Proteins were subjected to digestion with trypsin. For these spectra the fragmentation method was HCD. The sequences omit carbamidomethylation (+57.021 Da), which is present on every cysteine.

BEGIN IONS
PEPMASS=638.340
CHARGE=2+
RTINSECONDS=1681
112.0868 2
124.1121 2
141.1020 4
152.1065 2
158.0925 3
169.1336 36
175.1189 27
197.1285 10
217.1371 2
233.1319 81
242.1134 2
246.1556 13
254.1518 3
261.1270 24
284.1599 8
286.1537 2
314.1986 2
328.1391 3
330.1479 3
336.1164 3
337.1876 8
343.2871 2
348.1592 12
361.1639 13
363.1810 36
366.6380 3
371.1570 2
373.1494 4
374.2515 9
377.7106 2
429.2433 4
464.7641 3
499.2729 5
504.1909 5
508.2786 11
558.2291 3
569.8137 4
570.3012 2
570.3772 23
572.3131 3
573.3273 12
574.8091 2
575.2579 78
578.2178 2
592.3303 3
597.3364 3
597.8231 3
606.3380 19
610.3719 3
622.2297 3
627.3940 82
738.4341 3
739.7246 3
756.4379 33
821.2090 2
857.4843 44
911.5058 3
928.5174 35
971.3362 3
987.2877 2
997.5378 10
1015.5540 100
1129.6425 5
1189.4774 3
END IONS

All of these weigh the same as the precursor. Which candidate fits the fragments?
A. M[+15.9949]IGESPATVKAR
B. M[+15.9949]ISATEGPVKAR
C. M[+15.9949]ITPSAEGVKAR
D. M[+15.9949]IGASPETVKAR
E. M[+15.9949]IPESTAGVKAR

M[+15.9949]ISATEGPVKAR, option B. Count the b and y ions that match: 6 for A, 15 for B, 6 for C, 6 for D and 6 for E.

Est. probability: 99%
Annotation: 112.0868 is Imm-R-NH3, 158.0925 is y1-NH3, 175.1189 is y1, 197.1285 is b2-CH4SO, 233.1319 is a2, 246.1556 is y2, 254.1518 is GPV internal, 261.1270 is b2, 284.1599 is b3-CH4SO, 314.1986 is y6++, 330.1479 is b3-H2O, 348.1592 is b3, 374.2515 is y3, 429.2433 is y8++, 464.7641 is y9++, 499.2729 is y10-H2O++, 508.2786 is y10++, 570.3772 is y5, 606.3380 is parent-CH4SO++, 610.3719 is y6-NH3, 627.3940 is y6, 756.4379 is y7, 857.4843 is y8, 928.5174 is y9, 997.5378 is y10-H2O, 1015.5540 is y10